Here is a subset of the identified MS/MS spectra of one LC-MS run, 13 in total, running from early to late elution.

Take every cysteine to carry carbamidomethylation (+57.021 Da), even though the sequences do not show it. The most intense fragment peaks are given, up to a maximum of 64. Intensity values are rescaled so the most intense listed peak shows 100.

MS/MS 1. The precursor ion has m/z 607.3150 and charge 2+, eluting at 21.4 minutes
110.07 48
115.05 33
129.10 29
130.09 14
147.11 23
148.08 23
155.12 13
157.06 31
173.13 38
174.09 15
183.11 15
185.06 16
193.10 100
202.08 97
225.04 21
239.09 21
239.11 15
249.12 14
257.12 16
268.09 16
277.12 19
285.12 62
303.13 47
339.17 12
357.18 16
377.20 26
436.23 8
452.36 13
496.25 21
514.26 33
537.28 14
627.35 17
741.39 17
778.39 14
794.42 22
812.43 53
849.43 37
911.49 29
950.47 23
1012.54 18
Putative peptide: SNTVANLHTEK, 0.99
Modified residues: none
Elemental formula: C50H84N16O19
Backbone bonds with an ion: 8 of 10
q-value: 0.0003
Taxon: Equus caballus
Marked peaks: 110.07 is imm H, 129.10 is y(1)-H2O, 130.09 is y(1)-NH3, 147.11 is y(1), 174.09 is a(2), 185.06 is b(2)-NH3, 202.08 is b(2), 239.11 is int HT, 285.12 is b(3)-H2O, 303.13 is b(3), 377.20 is y(3), 436.23 is int ANLH, 496.25 is y(4)-H2O, 514.26 is y(4), 627.35 is y(5), 741.39 is y(6), 794.42 is y(7)-H2O, 812.43 is y(7), 911.49 is y(8), 1012.54 is y(9)

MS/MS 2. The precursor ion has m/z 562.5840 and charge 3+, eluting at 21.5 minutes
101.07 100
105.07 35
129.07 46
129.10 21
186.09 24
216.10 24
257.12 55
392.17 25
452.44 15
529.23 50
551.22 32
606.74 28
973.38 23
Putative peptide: AGQLSQGAAEEDHGCR, 0.90
Modified residues: only the fixed ones
Elemental formula: C65H104N24O27S
Backbone bonds with an ion: 6 of 15
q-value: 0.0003
Taxon: Equus caballus
Marked peaks: 101.07 is a(2), 129.07 is b(2), 186.09 is int GQ, 216.10 is int SQ, 257.12 is b(3), 392.17 is y(3), 529.23 is y(4), 551.22 is y(10)²⁺, 606.74 is y(11)-NH3²⁺, 973.38 is y(8)

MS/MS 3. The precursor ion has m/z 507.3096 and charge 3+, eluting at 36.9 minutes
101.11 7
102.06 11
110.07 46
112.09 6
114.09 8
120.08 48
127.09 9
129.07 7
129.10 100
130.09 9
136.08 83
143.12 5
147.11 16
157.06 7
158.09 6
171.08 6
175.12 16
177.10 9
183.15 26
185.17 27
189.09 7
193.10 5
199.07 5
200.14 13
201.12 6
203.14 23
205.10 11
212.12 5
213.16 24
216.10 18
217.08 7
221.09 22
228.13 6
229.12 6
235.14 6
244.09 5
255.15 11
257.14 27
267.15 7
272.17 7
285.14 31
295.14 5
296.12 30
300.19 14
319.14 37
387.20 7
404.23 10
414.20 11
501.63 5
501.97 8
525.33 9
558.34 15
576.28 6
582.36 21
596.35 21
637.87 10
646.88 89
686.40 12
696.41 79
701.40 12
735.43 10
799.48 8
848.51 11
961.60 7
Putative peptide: KVENALIRPINPR, 0.99
Modified residues: none
Elemental formula: C67H118N22O18
Backbone bonds with an ion: 7 of 12
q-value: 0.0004
Taxon: Equus caballus
Marked peaks: 101.11 is a(1), 102.06 is imm E, 112.09 is imm R-NH3, 158.09 is y(1)-NH3, 175.12 is y(1), 255.15 is y(2)-NH3, 272.17 is y(2), 501.63 is p-NH3³⁺, 501.97 is p-NH3³⁺ iso1, 525.33 is y(9)²⁺, 582.36 is y(10)²⁺, 596.35 is y(5), 637.87 is y(11)-H2O²⁺, 646.88 is y(11)²⁺, 696.41 is y(12)²⁺, 735.43 is y(6)-NH3, 848.51 is y(7)-NH3, 961.60 is y(8)-NH3

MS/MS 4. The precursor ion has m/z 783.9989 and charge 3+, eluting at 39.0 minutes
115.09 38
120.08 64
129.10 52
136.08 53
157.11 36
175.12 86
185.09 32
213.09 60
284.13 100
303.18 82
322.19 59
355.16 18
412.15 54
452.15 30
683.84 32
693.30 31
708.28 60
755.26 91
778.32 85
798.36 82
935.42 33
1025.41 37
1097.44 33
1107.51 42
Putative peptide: RCCYDGAFRNDLETCEQR, 0.90
Modified residues: only the fixed ones
Elemental formula: C93H144N32O34S3
Backbone bonds with an ion: 6 of 17
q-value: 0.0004
Taxon: Equus caballus
Marked peaks: 120.08 is imm F, 136.08 is imm Y, 157.11 is y(1)-H2O, 175.12 is y(1), 303.18 is y(2), 693.30 is y(5), 708.28 is b(11)²⁺, 755.26 is b(5), 778.32 is p-NH3³⁺, 798.36 is y(13)²⁺, 935.42 is y(7), 1097.44 is y(17)²⁺

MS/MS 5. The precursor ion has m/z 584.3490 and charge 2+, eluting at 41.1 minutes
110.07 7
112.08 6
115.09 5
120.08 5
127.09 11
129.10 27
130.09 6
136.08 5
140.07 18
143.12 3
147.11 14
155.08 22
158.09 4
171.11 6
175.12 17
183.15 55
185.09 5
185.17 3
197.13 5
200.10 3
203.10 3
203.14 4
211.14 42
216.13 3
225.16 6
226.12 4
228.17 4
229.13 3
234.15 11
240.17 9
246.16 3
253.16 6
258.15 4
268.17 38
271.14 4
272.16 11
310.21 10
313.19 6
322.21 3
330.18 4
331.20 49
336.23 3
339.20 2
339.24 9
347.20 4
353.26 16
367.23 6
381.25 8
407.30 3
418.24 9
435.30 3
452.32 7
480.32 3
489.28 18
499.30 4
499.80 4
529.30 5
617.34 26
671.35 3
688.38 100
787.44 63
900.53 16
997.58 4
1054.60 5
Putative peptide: LGPLVAQAATAR, 0.99
Modified residues: none
Elemental formula: C51H90N16O15
Backbone bonds with an ion: 11 of 11
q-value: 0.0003
Taxon: Equus caballus
Marked peaks: 127.09 is int GP-CO, 143.12 is a(2), 155.08 is int GP, 158.09 is y(1)-NH3, 171.11 is b(2), 175.12 is y(1), 183.15 is int PL-CO, 200.10 is int AQ, 211.14 is int PL, 229.13 is y(2)-NH3, 240.17 is a(3), 246.16 is y(2), 268.17 is b(3), 271.14 is int AQA, 310.21 is int PLV, 330.18 is y(3)-NH3, 347.20 is y(3), 353.26 is a(4), 367.23 is int GPLV, 381.25 is b(4), 418.24 is y(4), 452.32 is a(5), 480.32 is b(5), 489.28 is y(5), 499.30 is y(10)²⁺, 499.80 is y(10)²⁺ iso1, 617.34 is y(6), 671.35 is y(7)-NH3, 688.38 is y(7), 787.44 is y(8), 900.53 is y(9), 997.58 is y(10), 1054.60 is y(11)

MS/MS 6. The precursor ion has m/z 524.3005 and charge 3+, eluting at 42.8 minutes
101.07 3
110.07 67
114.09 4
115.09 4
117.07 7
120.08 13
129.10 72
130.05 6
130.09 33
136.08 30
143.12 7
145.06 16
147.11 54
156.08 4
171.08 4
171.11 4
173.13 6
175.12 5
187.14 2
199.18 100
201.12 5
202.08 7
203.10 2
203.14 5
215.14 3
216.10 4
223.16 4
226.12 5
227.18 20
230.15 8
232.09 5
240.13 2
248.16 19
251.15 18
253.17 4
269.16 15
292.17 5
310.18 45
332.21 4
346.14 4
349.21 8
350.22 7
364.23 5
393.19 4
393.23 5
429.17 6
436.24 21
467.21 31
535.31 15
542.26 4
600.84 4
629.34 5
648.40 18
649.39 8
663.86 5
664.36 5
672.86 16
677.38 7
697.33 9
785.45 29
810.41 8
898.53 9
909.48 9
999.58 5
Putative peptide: LLSGSNTLHLVSTTK, 0.99
Modified residues: none
Elemental formula: C68H119N19O23
Backbone bonds with an ion: 12 of 14
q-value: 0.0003
Taxon: Equus caballus
Marked peaks: 110.07 is imm H, 117.07 is int SG-CO, 129.10 is y(1)-H2O, 130.09 is y(1)-NH3, 145.06 is int SG, 147.11 is y(1), 173.13 is int LS-CO, 187.14 is int TL-CO, 199.18 is a(2), 201.12 is int LS, 202.08 is int SN, 203.10 is int TT, 215.14 is int TL, 216.10 is int NT, 223.16 is int LH-CO, 227.18 is b(2), 230.15 is y(2)-H2O, 232.09 is int SGS, 248.16 is y(2), 251.15 is int LH, 346.14 is int SGSN, 349.21 is y(3), 350.22 is int HLV, 364.23 is int LHL, 393.23 is y(7)²⁺, 436.24 is y(4), 535.31 is y(5), 600.84 is y(11)²⁺, 629.34 is y(12)²⁺, 648.40 is y(6), 663.86 is y(13)-H2O²⁺, 664.36 is y(13)-H2O²⁺ iso1, 672.86 is y(13)²⁺, 785.45 is y(7), 898.53 is y(8), 999.58 is y(9)

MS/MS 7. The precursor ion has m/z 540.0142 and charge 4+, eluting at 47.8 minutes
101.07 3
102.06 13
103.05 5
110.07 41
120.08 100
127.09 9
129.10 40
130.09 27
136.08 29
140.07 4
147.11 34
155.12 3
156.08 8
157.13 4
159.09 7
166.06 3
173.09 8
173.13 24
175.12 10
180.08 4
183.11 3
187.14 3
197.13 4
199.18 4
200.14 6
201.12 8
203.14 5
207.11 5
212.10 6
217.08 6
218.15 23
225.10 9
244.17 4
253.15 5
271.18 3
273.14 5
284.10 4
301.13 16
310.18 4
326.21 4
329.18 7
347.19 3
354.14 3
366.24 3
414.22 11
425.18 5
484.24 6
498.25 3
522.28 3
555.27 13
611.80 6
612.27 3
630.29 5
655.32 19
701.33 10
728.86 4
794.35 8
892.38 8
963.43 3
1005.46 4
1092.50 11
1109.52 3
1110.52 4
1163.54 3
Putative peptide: LYHSEAFSINFRDTEEAK, 0.99
Modified residues: none
Elemental formula: C96H141N25O32
Backbone bonds with an ion: 9 of 17
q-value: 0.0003
Marked peaks: 102.06 is imm E, 110.07 is imm H, 120.08 is imm F, 129.10 is y(1)-H2O, 130.09 is y(1)-NH3, 136.08 is imm Y, 147.11 is y(1), 200.14 is y(2)-H2O, 201.12 is y(2)-NH3, 217.08 is int SE, 218.15 is y(2), 225.10 is int HS, 273.14 is int YH-CO, 301.13 is int YH, 329.18 is y(3)-H2O, 347.19 is y(3), 354.14 is int HSE, 414.22 is b(3), 425.18 is int HSEA, 498.25 is y(8)²⁺, 555.27 is y(9)²⁺, 611.80 is y(10)²⁺, 630.29 is b(5), 701.33 is b(6), 728.86 is y(12)²⁺, 1092.50 is y(9)-NH3, 1109.52 is y(9), 1110.52 is y(9) iso1

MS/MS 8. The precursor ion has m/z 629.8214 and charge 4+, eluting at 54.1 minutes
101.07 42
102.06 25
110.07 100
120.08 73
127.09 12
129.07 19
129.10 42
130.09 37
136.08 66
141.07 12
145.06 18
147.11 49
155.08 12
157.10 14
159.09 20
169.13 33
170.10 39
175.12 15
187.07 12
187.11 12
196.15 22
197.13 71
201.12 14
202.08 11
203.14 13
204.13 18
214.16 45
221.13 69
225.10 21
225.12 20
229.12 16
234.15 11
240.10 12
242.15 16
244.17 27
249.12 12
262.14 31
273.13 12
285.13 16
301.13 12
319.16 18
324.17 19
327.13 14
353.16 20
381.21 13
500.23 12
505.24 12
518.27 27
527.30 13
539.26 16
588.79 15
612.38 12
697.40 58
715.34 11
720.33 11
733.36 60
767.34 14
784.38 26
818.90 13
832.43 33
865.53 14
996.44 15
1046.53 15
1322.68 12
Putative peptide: QLSGGQNSVSHVYLDVVSQHFSK, 0.90
Modified residues: none
Elemental formula: C110H170N32O36
Backbone bonds with an ion: 9 of 22
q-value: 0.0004
Taxon: Equus caballus
Marked peaks: 101.07 is a(1), 110.07 is imm H, 120.08 is imm F, 129.10 is y(1)-H2O, 130.09 is y(1)-NH3, 136.08 is imm Y, 145.06 is int SG, 147.11 is y(1), 187.11 is int SV, 201.12 is int LS, 202.08 is int NS, 214.16 is a(2), 225.10 is int SH, 225.12 is b(2)-NH3, 229.12 is int LD, 234.15 is y(2), 242.15 is b(2), 285.13 is int HF, 324.17 is int VSH, 353.16 is int SQH, 381.21 is y(3), 500.23 is int SQHF, 518.27 is y(4), 539.26 is b(11)-H2O²⁺, 588.79 is b(12)-H2O²⁺, 733.36 is y(6), 784.38 is b(15)-H2O²⁺, 832.43 is y(7), 1046.53 is y(9), 1322.68 is y(11)

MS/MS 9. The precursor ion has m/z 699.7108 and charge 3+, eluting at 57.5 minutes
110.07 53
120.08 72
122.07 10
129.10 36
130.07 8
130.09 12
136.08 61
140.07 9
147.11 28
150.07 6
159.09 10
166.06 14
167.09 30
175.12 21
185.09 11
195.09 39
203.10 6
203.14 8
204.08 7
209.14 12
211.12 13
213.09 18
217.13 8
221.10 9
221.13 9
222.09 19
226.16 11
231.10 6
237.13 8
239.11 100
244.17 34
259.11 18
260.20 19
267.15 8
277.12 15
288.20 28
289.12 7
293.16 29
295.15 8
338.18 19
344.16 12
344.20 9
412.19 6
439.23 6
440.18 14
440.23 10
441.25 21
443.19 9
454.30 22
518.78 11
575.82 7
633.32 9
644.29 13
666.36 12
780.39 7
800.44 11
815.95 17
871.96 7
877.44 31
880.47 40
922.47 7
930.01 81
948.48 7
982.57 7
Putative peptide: THVESLRVNLAPFSEELR, 0.99
Modified residues: none
Elemental formula: C92H149N27O29
Backbone bonds with an ion: 10 of 17
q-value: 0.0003
Taxon: Equus caballus
Marked peaks: 110.07 is imm H, 120.08 is imm F, 175.12 is y(1), 209.14 is int HV-CO, 211.12 is a(2), 221.10 is b(2)-H2O, 237.13 is int HV, 239.11 is b(2), 288.20 is y(2), 338.18 is b(3), 439.23 is y(7)²⁺, 518.78 is b(9)²⁺, 633.32 is y(5), 780.39 is y(6), 815.95 is y(14)²⁺, 871.96 is y(15)-NH3²⁺, 877.44 is y(7), 880.47 is y(15)²⁺, 930.01 is y(16)²⁺, 948.48 is y(8)

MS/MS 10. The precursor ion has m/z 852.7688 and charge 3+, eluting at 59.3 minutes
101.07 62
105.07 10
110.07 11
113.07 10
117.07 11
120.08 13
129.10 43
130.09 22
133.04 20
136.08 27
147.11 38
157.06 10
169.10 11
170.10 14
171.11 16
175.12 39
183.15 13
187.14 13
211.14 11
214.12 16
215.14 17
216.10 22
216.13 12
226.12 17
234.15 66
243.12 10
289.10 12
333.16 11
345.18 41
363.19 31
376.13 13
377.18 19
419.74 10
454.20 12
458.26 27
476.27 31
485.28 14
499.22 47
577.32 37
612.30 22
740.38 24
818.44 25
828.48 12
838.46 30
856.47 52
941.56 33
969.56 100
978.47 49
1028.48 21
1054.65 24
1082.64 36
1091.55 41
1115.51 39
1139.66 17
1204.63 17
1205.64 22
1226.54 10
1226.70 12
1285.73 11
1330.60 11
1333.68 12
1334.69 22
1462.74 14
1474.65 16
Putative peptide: GMIRPLSTLIGSSQSCQYTLESK, 0.99
Modified residues: only the fixed ones
Elemental formula: C108H182N30O37S2
Backbone bonds with an ion: 14 of 22
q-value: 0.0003
Taxon: Equus caballus
Marked peaks: 101.07 is imm Q, 129.10 is y(1)-H2O, 130.09 is y(1)-NH3, 133.04 is imm C(cam), 136.08 is imm Y, 147.11 is y(1), 171.11 is int IG, 183.15 is int PL-CO, 187.14 is int TL-CO, 211.14 is int PL, 215.14 is int TL, 216.10 is int SQ, 216.13 is y(2)-H2O, 234.15 is y(2), 289.10 is int CQ, 345.18 is y(3)-H2O, 363.19 is y(3), 376.13 is int QSC, 419.74 is b(8)-H2O²⁺, 458.26 is b(4), 476.27 is y(4), 485.28 is b(9)²⁺, 577.32 is y(5), 740.38 is y(6), 828.48 is a(8), 838.46 is b(8)-H2O, 856.47 is b(8), 941.56 is a(9), 969.56 is b(9), 1028.48 is y(8), 1054.65 is a(10), 1082.64 is b(10), 1115.51 is y(9), 1139.66 is b(11), 1226.54 is y(10)-NH3, 1226.70 is b(12), 1330.60 is y(11), 1474.65 is y(13)

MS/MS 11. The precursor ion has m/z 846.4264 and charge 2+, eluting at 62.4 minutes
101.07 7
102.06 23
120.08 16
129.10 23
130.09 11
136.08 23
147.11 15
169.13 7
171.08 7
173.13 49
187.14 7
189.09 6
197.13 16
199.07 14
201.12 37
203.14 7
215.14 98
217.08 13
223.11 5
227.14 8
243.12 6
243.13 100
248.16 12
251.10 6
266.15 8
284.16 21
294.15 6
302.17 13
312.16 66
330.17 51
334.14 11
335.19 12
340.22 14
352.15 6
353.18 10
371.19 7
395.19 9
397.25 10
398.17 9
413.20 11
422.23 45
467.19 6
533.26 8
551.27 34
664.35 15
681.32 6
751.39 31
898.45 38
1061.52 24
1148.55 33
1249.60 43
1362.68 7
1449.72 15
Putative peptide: LESLTSYFSIESSTK, 0.99
Modified residues: none
Elemental formula: C75H118N16O28
Backbone bonds with an ion: 13 of 14
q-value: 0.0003
Marked peaks: 102.06 is imm E, 120.08 is imm F, 129.10 is y(1)-H2O, 130.09 is y(1)-NH3, 136.08 is imm Y, 147.11 is y(1), 171.08 is int TS-H2O, 173.13 is int SL-CO, 189.09 is int TS, 199.07 is int ES-H2O, 201.12 is int SL, 215.14 is a(2), 217.08 is int ES, 223.11 is int SY-CO, 243.13 is b(2), 248.16 is y(2), 251.10 is int SY, 302.17 is a(3), 312.16 is b(3)-H2O, 330.17 is b(3), 334.14 is int TSY-H2O, 335.19 is y(3), 352.15 is int TSY, 398.17 is int SYF, 422.23 is y(4), 533.26 is y(5)-H2O, 551.27 is y(5), 664.35 is y(6), 751.39 is y(7), 898.45 is y(8), 1061.52 is y(9), 1148.55 is y(10), 1249.60 is y(11), 1362.68 is y(12), 1449.72 is y(13)

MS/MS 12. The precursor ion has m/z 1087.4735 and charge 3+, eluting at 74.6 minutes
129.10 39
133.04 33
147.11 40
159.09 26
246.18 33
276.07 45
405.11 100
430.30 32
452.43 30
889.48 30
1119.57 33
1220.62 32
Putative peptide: CDEWSAVSGDALECTTEETTEDCIAAIVK, 0.90
Modified residues: only the fixed ones
Elemental formula: C133H210N34O55S3
Backbone bonds with an ion: 8 of 28
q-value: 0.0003
Taxon: Equus caballus
Marked peaks: 129.10 is y(1)-H2O, 133.04 is a(1), 147.11 is y(1), 159.09 is imm W, 246.18 is y(2), 276.07 is b(2), 405.11 is b(3), 430.30 is y(4), 889.48 is y(8), 1119.57 is y(10), 1220.62 is y(11)

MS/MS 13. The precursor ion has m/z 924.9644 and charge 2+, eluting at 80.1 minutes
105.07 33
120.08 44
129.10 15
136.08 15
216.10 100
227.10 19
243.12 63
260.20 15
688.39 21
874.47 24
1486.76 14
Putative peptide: SQFPESWLWGIEELK, 0.90
Modified residues: none
Elemental formula: C88H125N19O25
Backbone bonds with an ion: 5 of 14
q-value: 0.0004
Taxon: Equus caballus
Marked peaks: 120.08 is imm F, 129.10 is y(1)-H2O, 216.10 is b(2), 227.10 is int PE, 260.20 is y(2), 688.39 is y(6), 874.47 is y(7), 1486.76 is y(12)

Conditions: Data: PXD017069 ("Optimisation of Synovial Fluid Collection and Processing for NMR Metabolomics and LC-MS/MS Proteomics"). Organism of origin: Equus caballus. Conditions of this sample: material: synovial fluid; digestion: Lys-C then trypsin. enzyme=trypsin. Spectra from Q Exactive.